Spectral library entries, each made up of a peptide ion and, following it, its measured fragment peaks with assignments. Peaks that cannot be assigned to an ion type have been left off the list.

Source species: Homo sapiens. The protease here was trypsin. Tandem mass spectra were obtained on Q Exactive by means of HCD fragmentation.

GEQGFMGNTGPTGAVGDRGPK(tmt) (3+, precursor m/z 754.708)
120.081 25 imm F
159.076 27 a2
186.087 13 int(QG)
187.071 36 b2
189.069 7 int(MG)
230.170 60 intact tag
315.130 12 b3
333.156 9 int(QGF)
343.728 35 y4++
372.152 13 b4
376.275 31 y1
473.328 14 y2
530.349 24 y3
543.317 27 y9++
593.839 7 y10++
642.367 43 y11++
661.870 9 y12-H2O++
662.362 8 y12-NH3++
670.877 92 y12++
686.452 11 y4
721.401 68 y13++
769.910 13 y14-NH3++
778.422 25 y14++
798.417 40 y15-NH3++
806.932 100 y15++
841.475 11 y6-NH3
858.501 8 y6
872.454 45 y16++
945.983 9 y17++
957.568 10 y7
974.490 19 y18++
1283.723 9 y11
1340.750 26 y12
Estimated confidence: 99%

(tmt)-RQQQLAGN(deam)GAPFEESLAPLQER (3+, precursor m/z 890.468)
169.097 8 int(AP)
175.119 16 y1
217.134 25 int(PF-CO)
226.119 20 int(GAP)
230.170 25 intact tag
245.129 13 int(PF)
374.171 11 int(PFE)
385.727 11 b4++
386.271 7 b1
442.269 14 b5++
477.789 14 b6++
503.214 7 int(PFEE)
506.298 13 b7++
563.812 100 b8++
592.323 25 b9++
625.326 10 y5-NH3
627.842 18 b10++
642.356 43 y5
713.395 37 y6
753.417 9 b4-NH3
814.419 9 b13++
826.478 18 y7
913.518 27 y8
954.566 7 b6
1011.587 8 b7
1042.553 24 y9
1126.616 30 b8
1133.554 14 y21-H2O++
1171.595 27 y10
1183.633 11 b9
1226.682 23 a10
1254.674 17 b10
1318.665 13 y11
1415.719 20 y12
1543.775 30 y14
Estimated confidence: 99%